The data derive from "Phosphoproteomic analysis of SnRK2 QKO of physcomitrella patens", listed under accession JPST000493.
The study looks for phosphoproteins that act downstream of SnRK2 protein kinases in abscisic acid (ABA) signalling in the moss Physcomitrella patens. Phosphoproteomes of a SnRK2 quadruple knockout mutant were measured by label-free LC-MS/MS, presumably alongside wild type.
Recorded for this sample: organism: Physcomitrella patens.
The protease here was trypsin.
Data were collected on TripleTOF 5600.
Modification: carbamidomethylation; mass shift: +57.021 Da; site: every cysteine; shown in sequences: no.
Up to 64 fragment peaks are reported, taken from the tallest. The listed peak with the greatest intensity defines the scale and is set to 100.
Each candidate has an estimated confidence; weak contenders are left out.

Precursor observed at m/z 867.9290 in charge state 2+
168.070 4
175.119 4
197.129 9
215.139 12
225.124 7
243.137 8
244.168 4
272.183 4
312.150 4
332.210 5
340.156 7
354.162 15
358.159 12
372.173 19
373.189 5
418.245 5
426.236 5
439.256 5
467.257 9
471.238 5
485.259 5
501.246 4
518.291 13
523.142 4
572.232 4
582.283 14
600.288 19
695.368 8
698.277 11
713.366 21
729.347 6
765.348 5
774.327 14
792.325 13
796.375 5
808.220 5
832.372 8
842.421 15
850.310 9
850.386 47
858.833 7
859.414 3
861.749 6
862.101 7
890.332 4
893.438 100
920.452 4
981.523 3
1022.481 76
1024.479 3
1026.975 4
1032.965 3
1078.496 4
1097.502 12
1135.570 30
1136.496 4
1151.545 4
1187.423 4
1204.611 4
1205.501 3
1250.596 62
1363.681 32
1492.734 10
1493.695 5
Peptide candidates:
1. EIEIDIEPYDTIER - confident, 99%
Mods: none | Theoretical neutral mass: 1733.8360 Da | Mass error: +4.3 ppm | Bond coverage: 9 of 13 | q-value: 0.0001
Labelled peaks:
y1: 175.119
a2: 215.139
b2-H2O: 225.124
b2: 243.137
b3-H2O: 354.162
int. EID: 358.159
b3: 372.173
b4-H2O: 467.257
b4: 485.259
y4: 518.291
b5-H2O: 582.283
b5: 600.288
b6-H2O: 695.368
b6: 713.366
y6: 796.375
b7: 842.421
precursor-NH3²⁺: 859.414
y7: 893.438
y8: 1022.481
y9: 1135.570
y10: 1250.596
y11: 1363.681
y12: 1492.734